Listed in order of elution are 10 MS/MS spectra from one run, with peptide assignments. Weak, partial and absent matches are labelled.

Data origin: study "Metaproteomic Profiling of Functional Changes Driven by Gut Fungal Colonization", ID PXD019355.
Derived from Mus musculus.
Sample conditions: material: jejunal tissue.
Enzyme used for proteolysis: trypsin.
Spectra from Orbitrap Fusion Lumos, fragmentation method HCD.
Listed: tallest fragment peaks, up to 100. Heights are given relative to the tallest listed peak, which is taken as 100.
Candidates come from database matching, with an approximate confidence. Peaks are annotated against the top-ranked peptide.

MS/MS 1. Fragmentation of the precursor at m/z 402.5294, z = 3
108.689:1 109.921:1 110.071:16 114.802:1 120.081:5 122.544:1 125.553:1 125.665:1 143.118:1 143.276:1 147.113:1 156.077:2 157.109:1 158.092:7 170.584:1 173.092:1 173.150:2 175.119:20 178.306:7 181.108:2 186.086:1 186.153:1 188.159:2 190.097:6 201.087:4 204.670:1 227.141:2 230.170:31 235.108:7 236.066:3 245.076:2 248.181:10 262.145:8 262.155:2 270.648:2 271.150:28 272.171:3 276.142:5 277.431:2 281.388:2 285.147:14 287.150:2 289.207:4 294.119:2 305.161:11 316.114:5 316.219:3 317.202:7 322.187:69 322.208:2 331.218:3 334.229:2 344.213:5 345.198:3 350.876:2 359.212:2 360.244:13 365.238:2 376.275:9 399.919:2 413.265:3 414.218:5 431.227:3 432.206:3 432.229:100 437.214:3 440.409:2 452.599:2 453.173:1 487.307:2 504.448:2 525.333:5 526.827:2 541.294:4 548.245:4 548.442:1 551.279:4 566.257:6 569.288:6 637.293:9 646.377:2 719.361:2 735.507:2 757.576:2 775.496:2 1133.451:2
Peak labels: 175.119 y1 +R, 322.187 y2 +F, 437.214 y3 +D, 566.257 y4 +E, 637.293 y5 +A, 317.202 b1 +(tmt)-S, 432.229 b2 +D, 569.288 b3 +H, 285.147 b3(2+), 157.109 y1-H2O, 158.092 y1-NH3, 305.161 y2-NH3, 548.245 y4-H2O, 414.218 b2-H2O, 551.279 b3-H2O, 276.142 b3-H2O(2+), 289.207 a1, 541.294 a3, 173.092 int(AE-CO), 201.087 int(AE), 245.076 int(ED), 316.114 int(AED), 453.173 int(DHAE), 110.071 Imm-H, 120.081 Imm-F, 230.170 tag ion
Best hit: (tmt)-SDHAEDFR [99%]
Elemental formula: C48[13C]4H77N14[15N]O18 | Precursor mass error: -1.0 ppm | Matched intensity: 64% | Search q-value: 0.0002

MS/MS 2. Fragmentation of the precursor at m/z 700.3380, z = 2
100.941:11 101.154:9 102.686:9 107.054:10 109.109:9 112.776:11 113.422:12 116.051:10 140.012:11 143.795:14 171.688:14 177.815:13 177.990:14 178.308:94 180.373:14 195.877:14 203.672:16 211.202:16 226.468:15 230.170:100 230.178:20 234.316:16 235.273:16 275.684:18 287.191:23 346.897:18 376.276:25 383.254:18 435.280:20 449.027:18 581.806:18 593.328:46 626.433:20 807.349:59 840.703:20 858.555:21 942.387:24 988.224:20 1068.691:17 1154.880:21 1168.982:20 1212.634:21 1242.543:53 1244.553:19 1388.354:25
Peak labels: 376.276 y1 +K(tmt), 593.328 y3 +GC(cam), 287.191 b1 +(tmt)-G, 807.349 b6, 230.170 tag ion
Best hit: (tmt)-GASSC(cam)DGC(cam)K(tmt) [35%]; another sequence or form [65%]

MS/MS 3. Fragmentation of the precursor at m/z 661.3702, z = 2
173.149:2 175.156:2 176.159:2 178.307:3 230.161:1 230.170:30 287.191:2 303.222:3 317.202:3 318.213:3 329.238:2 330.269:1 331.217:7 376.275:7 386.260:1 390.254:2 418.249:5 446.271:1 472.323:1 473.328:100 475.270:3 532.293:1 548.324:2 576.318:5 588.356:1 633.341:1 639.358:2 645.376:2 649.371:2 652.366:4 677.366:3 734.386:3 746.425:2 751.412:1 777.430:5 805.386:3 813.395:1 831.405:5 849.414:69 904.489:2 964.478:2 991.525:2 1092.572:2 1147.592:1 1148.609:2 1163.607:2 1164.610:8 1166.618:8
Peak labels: 376.275 y1 +K(tmt), 473.328 y2 +P, 588.356 y3 +D, 645.376 y4 +G, 746.425 y5 +T, 904.489 y7 +GT, 991.525 y8 +S, 331.217 b1 +(tmt)-T, 418.249 b2 +S, 475.270 b3 +G, 576.318 b4 +T, 677.366 b5 +T, 734.386 b6 +G, 849.414 b7 +D, 831.405 b7-H2O, 303.222 a1, 390.254 a2, 548.324 a4, 649.371 a5, 652.366 parent-H2O(2+), 230.170 tag ion
Best hit: (tmt)-TSGTTGDPK(tmt) [99%]
Elemental formula: C50[13C]8H98N12[15N]2O20 | Precursor mass error: -2.5 ppm | Matched intensity: 80% | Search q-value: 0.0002

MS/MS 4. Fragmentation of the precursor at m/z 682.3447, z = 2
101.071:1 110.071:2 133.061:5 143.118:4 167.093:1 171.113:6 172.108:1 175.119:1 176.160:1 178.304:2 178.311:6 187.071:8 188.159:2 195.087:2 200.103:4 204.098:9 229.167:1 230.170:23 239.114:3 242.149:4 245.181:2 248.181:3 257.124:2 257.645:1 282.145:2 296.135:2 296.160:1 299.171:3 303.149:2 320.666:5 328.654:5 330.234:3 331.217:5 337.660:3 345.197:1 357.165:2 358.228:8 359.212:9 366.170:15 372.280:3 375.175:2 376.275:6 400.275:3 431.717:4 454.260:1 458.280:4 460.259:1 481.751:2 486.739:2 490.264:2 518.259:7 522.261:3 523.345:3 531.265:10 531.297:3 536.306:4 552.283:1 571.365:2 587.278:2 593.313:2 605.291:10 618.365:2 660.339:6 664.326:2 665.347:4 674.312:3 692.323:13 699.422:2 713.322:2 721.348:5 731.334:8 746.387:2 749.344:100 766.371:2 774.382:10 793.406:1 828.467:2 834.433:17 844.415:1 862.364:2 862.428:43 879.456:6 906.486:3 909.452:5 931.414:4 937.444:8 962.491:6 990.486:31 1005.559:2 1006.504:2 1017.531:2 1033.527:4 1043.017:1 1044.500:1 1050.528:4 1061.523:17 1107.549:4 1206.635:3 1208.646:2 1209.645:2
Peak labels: 133.061 y1 +N, 204.098 y2 +A, 358.228 b1 +(tmt)-Q, 518.259 b2 +C(cam), 605.291 b3 +S, 692.323 b4 +S, 749.344 b5 +G, 862.428 b6 +L, 990.486 b7 +Q, 1061.523 b8 +A, 187.071 y2-NH3, 587.278 b3-H2O, 674.312 b4-H2O, 731.334 b5-H2O, 844.415 b6-H2O, 1044.500 b8-NH3, 330.234 a1, 490.264 a2, 664.326 a4, 721.348 a5, 834.433 a6, 962.491 a7, 1033.527 a8, 143.118 int(GL-CO), 171.113 int(GL), 172.108 int(QA-CO), 200.103 int(QA), 242.149 int(LQ), 299.171 int(GLQ), 101.071 Imm-Q, 230.170 tag ion
Best hit: (tmt)-QC(cam)SSGLQAVAN [99%]
Elemental formula: C52[13C]4H95N16[15N]O20S | Precursor mass error: -1.2 ppm | Matched intensity: 61% | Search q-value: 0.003

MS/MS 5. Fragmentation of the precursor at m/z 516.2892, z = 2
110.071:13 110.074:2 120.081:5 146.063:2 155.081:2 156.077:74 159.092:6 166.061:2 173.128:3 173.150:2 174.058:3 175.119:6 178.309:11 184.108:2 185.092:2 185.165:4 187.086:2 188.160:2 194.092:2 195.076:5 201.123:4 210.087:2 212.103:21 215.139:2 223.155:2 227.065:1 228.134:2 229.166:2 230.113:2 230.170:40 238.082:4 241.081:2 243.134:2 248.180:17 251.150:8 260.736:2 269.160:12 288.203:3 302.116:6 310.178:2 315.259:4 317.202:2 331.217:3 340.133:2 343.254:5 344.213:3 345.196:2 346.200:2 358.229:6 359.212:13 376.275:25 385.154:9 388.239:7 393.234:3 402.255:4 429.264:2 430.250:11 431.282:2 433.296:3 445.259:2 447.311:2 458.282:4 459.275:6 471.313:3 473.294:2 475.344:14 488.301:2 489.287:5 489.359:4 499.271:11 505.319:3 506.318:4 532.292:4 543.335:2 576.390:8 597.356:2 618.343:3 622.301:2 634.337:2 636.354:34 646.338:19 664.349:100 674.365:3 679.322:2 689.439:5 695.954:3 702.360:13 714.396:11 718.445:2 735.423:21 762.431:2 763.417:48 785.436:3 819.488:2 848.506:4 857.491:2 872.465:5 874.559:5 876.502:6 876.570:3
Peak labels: 156.077 y1 +H, 269.160 y2 +L, 359.212 b1 +(tmt)-E, 430.250 b2 +A, 664.349 b4 +SF, 763.417 b5 +V, 876.502 b6 +L, 251.150 y2-H2O, 499.271 b3-H2O, 646.338 b4-H2O, 331.217 a1, 402.255 a2, 489.287 a3, 636.354 a4, 735.423 a5, 848.506 a6, 110.071 Imm-H, 120.081 Imm-F, 230.170 tag ion
Best hit: (tmt)-EASFVLH [90%]
Elemental formula: C45[13C]4H75N10[15N]O13 | Precursor mass error: -1.2 ppm | Matched intensity: 56% | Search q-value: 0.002

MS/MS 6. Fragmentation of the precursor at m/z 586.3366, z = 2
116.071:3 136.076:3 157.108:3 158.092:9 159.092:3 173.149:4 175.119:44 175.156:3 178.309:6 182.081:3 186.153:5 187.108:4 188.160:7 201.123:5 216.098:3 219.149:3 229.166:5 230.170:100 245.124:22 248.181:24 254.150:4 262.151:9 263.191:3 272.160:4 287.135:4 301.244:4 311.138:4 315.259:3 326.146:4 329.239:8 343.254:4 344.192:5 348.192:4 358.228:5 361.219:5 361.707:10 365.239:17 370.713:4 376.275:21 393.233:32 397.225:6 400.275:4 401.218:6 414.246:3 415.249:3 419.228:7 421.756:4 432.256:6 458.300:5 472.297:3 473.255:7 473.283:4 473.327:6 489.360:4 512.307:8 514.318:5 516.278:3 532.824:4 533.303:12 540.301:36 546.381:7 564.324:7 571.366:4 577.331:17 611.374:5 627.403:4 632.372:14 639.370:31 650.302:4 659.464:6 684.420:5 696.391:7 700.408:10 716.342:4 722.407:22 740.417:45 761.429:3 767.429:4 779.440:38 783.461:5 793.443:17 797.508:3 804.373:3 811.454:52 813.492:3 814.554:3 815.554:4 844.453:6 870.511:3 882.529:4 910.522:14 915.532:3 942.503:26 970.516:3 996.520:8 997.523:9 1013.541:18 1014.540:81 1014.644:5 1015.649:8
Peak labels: 175.119 y1 +R, 262.151 y2 +S, 361.219 y3 +V, 432.256 y4 +A, 533.303 y5 +T, 632.372 y6 +V, 779.440 y7 +F, 393.233 b1 +(tmt)-Y, 540.301 b2 +F, 639.370 b3 +V, 740.417 b4 +T, 811.454 b5 +A, 910.522 b6 +V, 157.108 y1-H2O, 158.092 y1-NH3, 245.124 y2-NH3, 344.192 y3-NH3, 414.246 y4-H2O, 516.278 y5-NH3, 761.429 y7-H2O, 722.407 b4-H2O, 793.443 b5-H2O, 365.239 a1, 512.307 a2, 611.374 a3, 783.461 a5, 882.529 a6, 577.331 parent-H2O(2+), 187.108 int(VS), 201.123 int(VT), 254.150 int(VTA-H2O), 272.160 int(VTA), 348.192 int(FVT), 419.228 int(FVTA), 136.076 Imm-Y, 230.170 tag ion
Best hit: (tmt)-YFVTAVSR [99%]
Elemental formula: C52[13C]4H87N12[15N]O14 | Precursor mass error: -1.2 ppm | Matched intensity: 58% | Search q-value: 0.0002

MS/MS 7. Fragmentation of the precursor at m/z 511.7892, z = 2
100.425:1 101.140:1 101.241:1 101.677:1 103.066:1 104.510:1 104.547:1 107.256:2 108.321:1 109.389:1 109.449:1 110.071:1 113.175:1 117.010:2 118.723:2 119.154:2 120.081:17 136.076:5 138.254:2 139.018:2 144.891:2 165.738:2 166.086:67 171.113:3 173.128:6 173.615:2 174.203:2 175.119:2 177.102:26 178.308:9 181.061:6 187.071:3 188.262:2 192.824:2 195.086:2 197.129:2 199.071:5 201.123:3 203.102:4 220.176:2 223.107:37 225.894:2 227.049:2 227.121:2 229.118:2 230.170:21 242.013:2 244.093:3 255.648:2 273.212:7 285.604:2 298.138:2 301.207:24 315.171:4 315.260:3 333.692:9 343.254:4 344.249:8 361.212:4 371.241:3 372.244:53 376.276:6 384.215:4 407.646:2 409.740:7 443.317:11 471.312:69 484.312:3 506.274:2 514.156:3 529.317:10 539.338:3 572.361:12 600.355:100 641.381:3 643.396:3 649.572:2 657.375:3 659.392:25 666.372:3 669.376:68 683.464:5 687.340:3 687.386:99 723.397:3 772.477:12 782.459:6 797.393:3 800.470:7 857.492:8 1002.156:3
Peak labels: 166.086 y1 +F, 223.107 y2 +G, 301.207 b1 +(tmt)-A, 372.244 b2 +A, 471.312 b3 +V, 600.355 b4 +E, 687.386 b5 +S, 800.470 b6 +L, 857.492 b7 +G, 669.376 b5-H2O, 782.459 b6-H2O, 273.212 a1, 344.249 a2, 443.317 a3, 572.361 a4, 659.392 a5, 772.477 a6, 171.113 int(AV), 173.128 int(SL-CO), 201.123 int(SL), 229.118 int(VE), 120.081 Imm-F, 230.170 tag ion
Best hit: (tmt)-AAVESLGF [99%]
Elemental formula: C44[13C]4H76N9[15N]O14 | Precursor mass error: -0.8 ppm | Matched intensity: 75% | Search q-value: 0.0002

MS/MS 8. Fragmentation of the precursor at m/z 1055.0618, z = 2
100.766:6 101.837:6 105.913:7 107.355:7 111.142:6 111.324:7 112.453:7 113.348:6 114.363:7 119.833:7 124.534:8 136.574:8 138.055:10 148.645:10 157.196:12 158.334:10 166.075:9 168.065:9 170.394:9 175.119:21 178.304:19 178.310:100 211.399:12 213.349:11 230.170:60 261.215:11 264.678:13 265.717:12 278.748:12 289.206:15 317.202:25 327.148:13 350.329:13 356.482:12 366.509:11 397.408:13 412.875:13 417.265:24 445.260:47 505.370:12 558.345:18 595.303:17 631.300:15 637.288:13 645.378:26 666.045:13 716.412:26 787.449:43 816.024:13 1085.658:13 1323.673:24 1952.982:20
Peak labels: 175.119 y1 +R, 317.202 b1 +(tmt)-S, 445.260 b2 +Q, 558.345 b3 +L, 645.378 b4 +S, 716.412 b5 +A, 787.449 b6 +A, 289.206 a1, 417.265 a2, 230.170 tag ion
Best hit: (tmt)-SQLSAAITALNSESNFAR [85%]; another sequence or form [15%]
Elemental formula: C87[13C]4H150N25[15N]O31 | Precursor mass error: +1.2 ppm | Matched intensity: 35% | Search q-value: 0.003

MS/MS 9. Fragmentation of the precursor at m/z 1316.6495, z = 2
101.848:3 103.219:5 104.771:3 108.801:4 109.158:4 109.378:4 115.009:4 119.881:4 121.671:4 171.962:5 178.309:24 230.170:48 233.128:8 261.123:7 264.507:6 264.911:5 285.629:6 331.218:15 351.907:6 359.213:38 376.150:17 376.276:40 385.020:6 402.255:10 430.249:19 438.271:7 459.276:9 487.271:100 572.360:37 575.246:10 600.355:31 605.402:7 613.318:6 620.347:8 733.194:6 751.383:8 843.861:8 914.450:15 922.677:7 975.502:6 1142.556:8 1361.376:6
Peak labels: 376.276 y1 +K(tmt), 620.347 y3 +ED, 751.383 y4 +M, 914.450 y5 +Y, 1142.556 y7 +ID, 359.213 b1 +(tmt)-E, 430.249 b2 +A, 487.271 b3 +G, 600.355 b4 +I, 975.502 b7 +PYD, 331.218 a1, 402.255 a2, 459.276 a3, 572.360 a4, 233.128 int(PY-CO), 261.123 int(PY), 376.150 int(PYD), 575.246 int(PYDAQ), 230.170 tag ion
Best hit: (tmt)-EAGIPYDAQVTDIDYMEDK(tmt) selected as M+1 [99%]
Elemental formula: C110[13C]8H181N23[15N]2O40S | Matched intensity: 76% | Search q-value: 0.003

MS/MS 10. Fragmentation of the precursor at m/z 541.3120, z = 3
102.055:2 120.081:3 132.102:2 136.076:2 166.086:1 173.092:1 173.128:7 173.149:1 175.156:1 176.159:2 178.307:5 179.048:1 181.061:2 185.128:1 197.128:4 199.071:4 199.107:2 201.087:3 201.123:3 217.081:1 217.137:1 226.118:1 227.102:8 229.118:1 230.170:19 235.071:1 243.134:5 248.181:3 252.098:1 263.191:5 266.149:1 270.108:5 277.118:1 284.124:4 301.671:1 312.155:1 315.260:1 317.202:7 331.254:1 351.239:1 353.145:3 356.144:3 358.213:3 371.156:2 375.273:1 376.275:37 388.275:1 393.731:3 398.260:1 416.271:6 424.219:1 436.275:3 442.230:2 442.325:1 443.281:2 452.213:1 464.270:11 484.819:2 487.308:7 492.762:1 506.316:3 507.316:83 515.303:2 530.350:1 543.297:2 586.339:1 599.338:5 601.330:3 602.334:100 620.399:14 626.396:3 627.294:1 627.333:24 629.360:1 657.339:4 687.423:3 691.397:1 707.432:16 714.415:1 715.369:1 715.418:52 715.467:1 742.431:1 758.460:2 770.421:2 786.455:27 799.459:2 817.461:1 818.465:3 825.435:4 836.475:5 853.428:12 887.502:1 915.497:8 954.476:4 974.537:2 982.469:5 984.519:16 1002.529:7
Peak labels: 376.275 y1 +K(tmt), 507.316 y2 +M, 620.399 y3 +I, 707.432 y4 +S, 836.475 y5 +E, 317.202 b1 +(tmt)-S, 416.271 b2 +V, 487.308 b3 +A, 602.334 b4 +D, 715.418 b5 +L, 786.455 b6 +A, 915.497 b7 +E, 1002.529 b8 +S, 818.465 y5-H2O, 398.260 b2-H2O, 984.519 b8-H2O, 388.275 a2, 687.423 a5, 758.460 a6, 887.502 a7, 974.537 a8, 173.092 int(AE-CO), 173.128 int(SI-CO), 185.128 int(LA), 199.071 int(ES-H2O), 201.087 int(AE), 201.123 int(SI), 217.081 int(ES), 229.118 int(DL), 102.055 Imm-E, 230.170 tag ion
Best hit: (tmt)-SVADLAESIMK(tmt) [99%]
Elemental formula: C65[13C]8H126N14[15N]2O22S | Precursor mass error: -1.3 ppm | Matched intensity: 69% | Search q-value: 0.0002